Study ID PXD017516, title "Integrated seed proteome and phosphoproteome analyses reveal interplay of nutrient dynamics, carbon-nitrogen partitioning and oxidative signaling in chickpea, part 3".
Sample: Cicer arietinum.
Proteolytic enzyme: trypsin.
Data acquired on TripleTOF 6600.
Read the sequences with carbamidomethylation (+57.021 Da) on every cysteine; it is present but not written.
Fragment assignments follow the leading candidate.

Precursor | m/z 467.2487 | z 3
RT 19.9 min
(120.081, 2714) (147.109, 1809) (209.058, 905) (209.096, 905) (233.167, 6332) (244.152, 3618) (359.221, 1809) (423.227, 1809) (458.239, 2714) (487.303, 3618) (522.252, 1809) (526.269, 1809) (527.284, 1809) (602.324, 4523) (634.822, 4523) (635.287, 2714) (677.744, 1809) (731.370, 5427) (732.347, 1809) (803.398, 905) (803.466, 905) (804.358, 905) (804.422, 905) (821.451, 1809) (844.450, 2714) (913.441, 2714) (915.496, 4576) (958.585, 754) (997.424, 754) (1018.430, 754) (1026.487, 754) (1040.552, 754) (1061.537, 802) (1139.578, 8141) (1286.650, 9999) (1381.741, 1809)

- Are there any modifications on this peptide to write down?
  No, there is none to report.

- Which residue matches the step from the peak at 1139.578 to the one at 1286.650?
  Gap of 147.072 observed, consistent with residue mass 147.068 for phenylalanine (F).

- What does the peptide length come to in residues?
  12 residues long.

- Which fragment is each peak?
  1286.650 is y11, 1139.578 is y10, 233.167 is a2, 731.370 is y6, 915.496 is y8, 602.324 is y5, 634.822 is y11-18^2, 244.152 is y4^2, 487.303 is y4, 120.081 is Imm-F, 844.450 is y7, 913.441 is b8

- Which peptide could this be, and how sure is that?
  LFSHALEDSRPK
Confidence in the match: 0.99

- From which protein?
  Serine/threonine-protein phosphatase 6 regulatory subunit 3 isoform X1 (LOC101494402, A0A3Q7XTC5), residues 241 to 252.

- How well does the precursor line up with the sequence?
  Error -0.9 ppm vs. calculated m/z 467.2491.